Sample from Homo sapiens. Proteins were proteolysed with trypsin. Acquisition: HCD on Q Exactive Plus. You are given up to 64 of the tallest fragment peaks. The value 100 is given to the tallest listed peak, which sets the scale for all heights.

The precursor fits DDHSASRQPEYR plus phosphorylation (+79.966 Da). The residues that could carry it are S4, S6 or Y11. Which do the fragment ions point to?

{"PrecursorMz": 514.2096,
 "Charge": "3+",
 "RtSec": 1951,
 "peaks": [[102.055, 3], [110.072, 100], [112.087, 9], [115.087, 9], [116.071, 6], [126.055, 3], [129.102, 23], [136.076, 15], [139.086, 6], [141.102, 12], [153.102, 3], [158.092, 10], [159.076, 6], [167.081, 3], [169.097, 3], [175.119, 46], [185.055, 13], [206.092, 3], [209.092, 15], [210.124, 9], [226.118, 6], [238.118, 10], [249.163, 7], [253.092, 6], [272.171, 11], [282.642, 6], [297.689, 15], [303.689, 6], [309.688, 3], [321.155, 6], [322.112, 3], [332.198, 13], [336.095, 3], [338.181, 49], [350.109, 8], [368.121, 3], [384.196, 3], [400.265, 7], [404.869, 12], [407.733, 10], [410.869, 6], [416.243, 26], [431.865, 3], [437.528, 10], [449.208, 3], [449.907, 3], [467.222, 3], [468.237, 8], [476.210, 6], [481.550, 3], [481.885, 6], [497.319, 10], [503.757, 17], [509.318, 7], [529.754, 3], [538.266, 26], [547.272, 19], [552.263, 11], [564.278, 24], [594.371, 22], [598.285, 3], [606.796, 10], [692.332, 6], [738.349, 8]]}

The site turns out to be S4: DDHS[Phospho]ASRQPEYR. The fragment evidence, y7 2+ at 468.237 and y8 2+ at 503.757, agrees with S4 but not with S6. When tested against y2 at 338.181, y8 2+ at 503.757 and y4 at 564.278, the placement at S4 holds and the placement at Y11 does not.

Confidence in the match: high, 99%
Peaks accounted for:
y1 175.119
y2 338.181
y3 467.222
y4 564.278
y4 2+ 282.642
y5 692.332
y7 2+ 468.237
y8 2+ 503.757
y10 3+ 437.528
b3 368.121
y1-NH3 158.092
y2-NH3 321.155
y3-H2O 449.208
y9-H3PO4 2+ 538.266
y10-H3PO4 2+ 606.796
b3-H2O 350.109
precursor-H3PO4 3+ 481.550
internal AS 159.076
internal QP 226.118
internal DH 253.092
immonium E 102.055
immonium H 110.072
immonium R-NH3 112.087
immonium Y 136.076
precursor-H3PO4 3+ isotope 481.885